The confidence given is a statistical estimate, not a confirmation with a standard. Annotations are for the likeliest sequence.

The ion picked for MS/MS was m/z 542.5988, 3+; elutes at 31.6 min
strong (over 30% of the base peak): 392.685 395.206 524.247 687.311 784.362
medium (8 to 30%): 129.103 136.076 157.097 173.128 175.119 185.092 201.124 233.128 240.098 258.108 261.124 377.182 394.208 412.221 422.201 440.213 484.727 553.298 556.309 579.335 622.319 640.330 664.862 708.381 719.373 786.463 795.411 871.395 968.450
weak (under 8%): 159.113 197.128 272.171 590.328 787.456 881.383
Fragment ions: 136.076 is immonium Y, 157.097 is int. SP-CO, 173.128 is int. SI-CO, 175.119 is y1, 185.092 is int. SP, 201.124 is int. SI, 233.128 is int. PY-CO, 240.098 is b2-H2O, 258.108 is b2, 261.124 is int. PY, 392.685 is y6²⁺, 395.206 is y3, 440.213 is b4-H2O, 484.727 is y8²⁺, 524.247 is y4, 553.298 is b5-H2O, 640.330 is b6-H2O, 687.311 is y5, 784.362 is y6, 871.395 is y7, 968.450 is y8
Possible sequences: {"EQSILSPSPYEGYR": 0.99}
Formula: C72H108N18O25
Explained intensity: 66%
Backbone bonds with an ion: 8 of 13
Taxon: Homo sapiens
Residues the ladder does not order: E1-Q2, S3-S6, G12-Y13

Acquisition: Sampled organism(s): Homo sapiens. Enzymatic digestion was performed using trypsin. The fragments were produced by HCD.